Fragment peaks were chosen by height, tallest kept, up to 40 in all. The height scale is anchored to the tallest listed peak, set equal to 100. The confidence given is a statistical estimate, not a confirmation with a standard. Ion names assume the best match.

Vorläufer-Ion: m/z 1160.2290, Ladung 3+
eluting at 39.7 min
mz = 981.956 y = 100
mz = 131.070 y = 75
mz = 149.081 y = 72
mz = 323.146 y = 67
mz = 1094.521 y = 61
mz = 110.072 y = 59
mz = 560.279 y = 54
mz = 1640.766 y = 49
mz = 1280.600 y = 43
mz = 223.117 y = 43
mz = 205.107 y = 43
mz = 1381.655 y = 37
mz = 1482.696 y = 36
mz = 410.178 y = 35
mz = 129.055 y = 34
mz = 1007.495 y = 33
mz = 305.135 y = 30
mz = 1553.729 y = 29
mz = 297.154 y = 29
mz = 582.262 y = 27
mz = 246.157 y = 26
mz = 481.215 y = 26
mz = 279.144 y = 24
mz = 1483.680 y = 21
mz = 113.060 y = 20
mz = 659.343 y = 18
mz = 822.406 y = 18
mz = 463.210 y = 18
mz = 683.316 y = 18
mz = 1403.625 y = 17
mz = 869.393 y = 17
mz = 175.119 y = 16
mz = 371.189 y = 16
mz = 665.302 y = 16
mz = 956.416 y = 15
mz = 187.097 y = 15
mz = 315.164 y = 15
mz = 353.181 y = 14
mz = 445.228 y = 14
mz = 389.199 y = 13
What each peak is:
ion	m/z
b3	323.146
b4	410.178
b5	481.215
b6	582.262
b7	683.316
b8	869.393
b9	956.416
b13	1403.625
b3-H2O	305.135
b5-H2O	463.210
b7-H2O	665.302
H immonium	110.072
Ranking:
- NAHSATTWSGQYVGGAEARINTQWLLTSGTTEA 0.90
Mods: none
Chemical formula: C150H228N44O52
Theoretical neutral mass: 3477.6549 Da
Intensity explained: 26%
Bond coverage: 8 of 32
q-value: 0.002
Measured neutral mass: 3477.665 Da

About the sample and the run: The sample derives from Homo sapiens. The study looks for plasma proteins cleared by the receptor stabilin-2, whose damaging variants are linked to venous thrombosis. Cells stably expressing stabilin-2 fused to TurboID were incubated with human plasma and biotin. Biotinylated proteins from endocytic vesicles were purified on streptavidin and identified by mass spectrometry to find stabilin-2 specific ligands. Digestion of the proteins employed trypsin. Acquisition: HCD on Q Exactive.